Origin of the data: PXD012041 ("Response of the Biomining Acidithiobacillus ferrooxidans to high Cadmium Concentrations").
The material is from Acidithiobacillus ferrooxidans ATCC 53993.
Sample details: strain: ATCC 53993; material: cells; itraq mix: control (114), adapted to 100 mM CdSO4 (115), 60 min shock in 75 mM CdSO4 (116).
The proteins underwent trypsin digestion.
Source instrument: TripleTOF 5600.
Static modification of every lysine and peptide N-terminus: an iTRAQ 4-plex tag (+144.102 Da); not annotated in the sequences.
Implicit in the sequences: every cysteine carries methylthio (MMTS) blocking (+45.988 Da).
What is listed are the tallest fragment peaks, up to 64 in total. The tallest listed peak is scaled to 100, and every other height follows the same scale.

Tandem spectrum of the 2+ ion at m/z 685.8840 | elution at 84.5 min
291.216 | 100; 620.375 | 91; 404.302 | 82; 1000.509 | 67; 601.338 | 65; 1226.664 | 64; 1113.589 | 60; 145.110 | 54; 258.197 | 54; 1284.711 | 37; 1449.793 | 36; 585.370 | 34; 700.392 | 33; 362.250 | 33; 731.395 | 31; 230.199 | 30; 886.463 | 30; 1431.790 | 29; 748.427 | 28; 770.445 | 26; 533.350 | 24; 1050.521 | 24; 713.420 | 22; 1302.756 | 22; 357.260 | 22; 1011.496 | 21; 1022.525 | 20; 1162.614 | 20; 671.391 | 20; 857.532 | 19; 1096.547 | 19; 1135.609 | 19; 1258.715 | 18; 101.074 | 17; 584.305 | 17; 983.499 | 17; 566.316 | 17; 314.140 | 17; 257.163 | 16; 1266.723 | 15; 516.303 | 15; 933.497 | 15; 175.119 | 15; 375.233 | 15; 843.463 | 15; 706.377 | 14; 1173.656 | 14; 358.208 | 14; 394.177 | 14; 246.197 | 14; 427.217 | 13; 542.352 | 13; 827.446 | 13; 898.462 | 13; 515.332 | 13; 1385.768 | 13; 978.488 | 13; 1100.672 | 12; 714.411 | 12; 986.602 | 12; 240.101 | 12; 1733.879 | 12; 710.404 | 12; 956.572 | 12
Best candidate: LINGEVPESLR
Assignment confidence: high
Other candidates: none
Modified residues: only the fixed ones
Elemental formula: C57[13C]3H103N16[15N]O19
Precursor error: -11.1 ppm
Matched intensity: 32%
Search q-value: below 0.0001
From protein: Chaperone protein ClpB (clpB, A0A2W1KKW6)
Protein positions: 223-233
Species: Acidithiobacillus ferrooxidans
Identified fragments: y1 (175.119), y3 (375.233), y5 (601.338), y6 (700.392), y8 (886.463), y9 (1000.509), y10 (1113.589), b1 (258.197), b4 (542.352), b5 (671.391), b6 (770.445), y3-NH3 (358.208), y5-NH3 (584.305), y10-NH3 (1096.547), a1 (230.199), internal PESL (427.217), intact tag (145.110)